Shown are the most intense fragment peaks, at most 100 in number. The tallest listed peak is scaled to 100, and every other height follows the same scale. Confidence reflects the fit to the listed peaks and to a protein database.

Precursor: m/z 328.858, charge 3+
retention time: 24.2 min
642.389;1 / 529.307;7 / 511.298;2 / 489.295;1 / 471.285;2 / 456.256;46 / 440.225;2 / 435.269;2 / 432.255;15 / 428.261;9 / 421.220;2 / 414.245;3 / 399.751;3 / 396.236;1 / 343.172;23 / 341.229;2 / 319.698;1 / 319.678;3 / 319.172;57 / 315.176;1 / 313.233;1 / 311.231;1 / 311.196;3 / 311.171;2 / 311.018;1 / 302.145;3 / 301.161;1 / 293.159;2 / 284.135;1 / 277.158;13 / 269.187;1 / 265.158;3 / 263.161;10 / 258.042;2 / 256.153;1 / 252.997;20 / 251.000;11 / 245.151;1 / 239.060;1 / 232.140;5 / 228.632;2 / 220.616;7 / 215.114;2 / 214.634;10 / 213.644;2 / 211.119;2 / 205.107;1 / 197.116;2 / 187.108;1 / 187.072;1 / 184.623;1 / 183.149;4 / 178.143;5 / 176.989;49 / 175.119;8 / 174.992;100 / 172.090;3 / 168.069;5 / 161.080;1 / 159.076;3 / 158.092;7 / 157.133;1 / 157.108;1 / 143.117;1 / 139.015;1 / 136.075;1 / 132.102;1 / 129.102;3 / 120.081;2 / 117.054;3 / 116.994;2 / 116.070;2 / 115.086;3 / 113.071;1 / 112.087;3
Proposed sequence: DARIPLSGR
Confidence: 0.99
Monoisotopic mass: 983.5512 Da; Matched intensity: 45%; Backbone bonds with an ion: 8 of 8; Organism: Homo sapiens; Precursor neutral mass: 983.552 Da; Order taken from the database: none
Matched peaks:
ion	m/z
immonium R-NH3	112.087
y(1)-H2O	157.108
y(1)-NH3	158.092
a(2)	159.076
b(3)²⁺	172.090
y(1)	175.119
b(2)	187.072
y(2)-NH3	215.114
b(4)²⁺	228.632
y(2)	232.140
y(5)-H2O²⁺	256.153
y(5)²⁺	265.158
b(5)²⁺	277.158
y(3)-H2O	301.161
y(3)-NH3	302.145
a(3)	315.176
y(3)	319.172
int(ARI)	341.229
b(3)	343.172
y(7)²⁺	399.751
y(4)-H2O	414.245
a(4)	428.261
y(4)	432.255
y(8)²⁺	435.269
b(4)	456.256
y(5)-H2O	511.298
y(5)	529.307
y(6)	642.389

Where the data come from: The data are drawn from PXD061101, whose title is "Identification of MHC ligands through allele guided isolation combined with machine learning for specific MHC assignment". This one is from Homo sapiens. Conditions of this sample: strain: LP-1; material: cell line MHC class I immunopeptides; extract: 50% acetonitrile C18 elution. The workflow contained no protease digestion step. Fragmentation by HCD; spectra measured on Q Exactive.